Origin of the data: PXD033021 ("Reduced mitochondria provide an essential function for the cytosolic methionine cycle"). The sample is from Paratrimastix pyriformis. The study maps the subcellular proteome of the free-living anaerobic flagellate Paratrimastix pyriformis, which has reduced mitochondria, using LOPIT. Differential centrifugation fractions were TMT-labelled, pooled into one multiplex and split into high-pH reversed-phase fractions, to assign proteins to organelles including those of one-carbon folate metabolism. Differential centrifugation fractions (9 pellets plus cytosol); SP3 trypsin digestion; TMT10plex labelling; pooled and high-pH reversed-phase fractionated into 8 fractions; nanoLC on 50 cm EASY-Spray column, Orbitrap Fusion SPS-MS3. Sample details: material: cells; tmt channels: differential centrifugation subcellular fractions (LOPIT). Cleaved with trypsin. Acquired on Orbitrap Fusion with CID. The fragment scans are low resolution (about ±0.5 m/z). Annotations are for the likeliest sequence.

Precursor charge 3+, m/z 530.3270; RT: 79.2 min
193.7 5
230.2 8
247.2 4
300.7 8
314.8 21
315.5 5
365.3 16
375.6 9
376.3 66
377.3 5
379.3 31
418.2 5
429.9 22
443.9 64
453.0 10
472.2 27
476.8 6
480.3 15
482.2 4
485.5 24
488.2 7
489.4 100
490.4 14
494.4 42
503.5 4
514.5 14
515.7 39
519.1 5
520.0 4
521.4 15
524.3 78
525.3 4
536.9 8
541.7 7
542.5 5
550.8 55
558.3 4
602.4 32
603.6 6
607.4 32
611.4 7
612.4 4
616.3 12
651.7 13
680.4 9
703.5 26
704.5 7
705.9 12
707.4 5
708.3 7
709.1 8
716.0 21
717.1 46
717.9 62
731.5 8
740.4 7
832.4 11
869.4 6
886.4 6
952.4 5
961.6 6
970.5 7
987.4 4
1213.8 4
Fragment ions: 193.7 = b1^2+; 314.8 = b3^2+; 376.3 = y1; 377.3 = y1 13C; 379.3 = b4^2+; 443.9 = b5^2+; 472.2 = y2-NH3 or y6-H2O^2+; 485.5 = b6-H2O^2+; 489.4 = y2; 490.4 = y2 13C; 494.4 = b6^2+; 524.3 = parent-H2O^3+; 536.9 = y7-H2O^2+; 550.8 = b7^2+; 602.4 = y3; 603.6 = y3 13C; 607.4 = b8^2+; 611.4 = b3-NH3; 703.5 = y4; 704.5 = y4 13C; 740.4 = b4-NH3; 832.4 = y5; 869.4 = b5-NH3; 886.4 = b5; 961.6 = y6; 970.5 = b6-NH3; 987.4 = b6; 1213.8 = b8
Candidate: (+229.16)-RLEEETLLK(+229.16) [0.99]
Backbone bonds with an ion: 7 of 8; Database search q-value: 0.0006; Precursor neutral mass: 1587.959 Da; Order not fixed by the main ion series: L2-E3